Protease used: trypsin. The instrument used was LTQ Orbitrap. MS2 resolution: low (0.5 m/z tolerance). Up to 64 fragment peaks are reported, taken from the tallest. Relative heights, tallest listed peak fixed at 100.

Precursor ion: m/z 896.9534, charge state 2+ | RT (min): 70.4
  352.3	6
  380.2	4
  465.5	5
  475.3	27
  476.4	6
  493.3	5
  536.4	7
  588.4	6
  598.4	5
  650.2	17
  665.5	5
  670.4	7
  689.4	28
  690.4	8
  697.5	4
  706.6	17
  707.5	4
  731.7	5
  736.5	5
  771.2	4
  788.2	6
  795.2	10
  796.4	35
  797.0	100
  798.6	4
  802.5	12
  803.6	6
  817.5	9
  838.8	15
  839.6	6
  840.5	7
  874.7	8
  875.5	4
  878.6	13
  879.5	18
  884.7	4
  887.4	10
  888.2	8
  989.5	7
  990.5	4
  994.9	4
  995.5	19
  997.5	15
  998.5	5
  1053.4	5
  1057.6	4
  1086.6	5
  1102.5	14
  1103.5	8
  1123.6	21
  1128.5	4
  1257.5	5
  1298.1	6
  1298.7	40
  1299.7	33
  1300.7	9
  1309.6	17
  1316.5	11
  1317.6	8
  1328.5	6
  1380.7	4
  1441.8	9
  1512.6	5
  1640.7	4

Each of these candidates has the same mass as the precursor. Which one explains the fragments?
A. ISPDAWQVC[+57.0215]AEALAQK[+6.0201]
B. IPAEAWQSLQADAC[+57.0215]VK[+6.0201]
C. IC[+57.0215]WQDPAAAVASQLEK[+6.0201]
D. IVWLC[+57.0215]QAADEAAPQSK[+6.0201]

Pick A, ISPDAWQVC[+57.0215]AEALAQK[+6.0201].

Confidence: 0.99
Identified fragments: 797.0 = y14^2 | 1123.6 = y10 | 995.5 = y9 | 879.5 = b8-H2O or y8-NH3 | 1309.6 = y11 | 1441.8 = b13 | 840.5 = y15^2 | 670.4 = b6 | 536.4 = y5 | 1328.5 = b12 | 352.3 = y3 | 665.5 = y6 | 465.5 = y4 | 736.5 = y7 | 1257.5 = b11 | 1512.6 = b14 | 1057.6 = b9 | 1640.7 = b15 | 1128.5 = b10 | 1380.7 = y12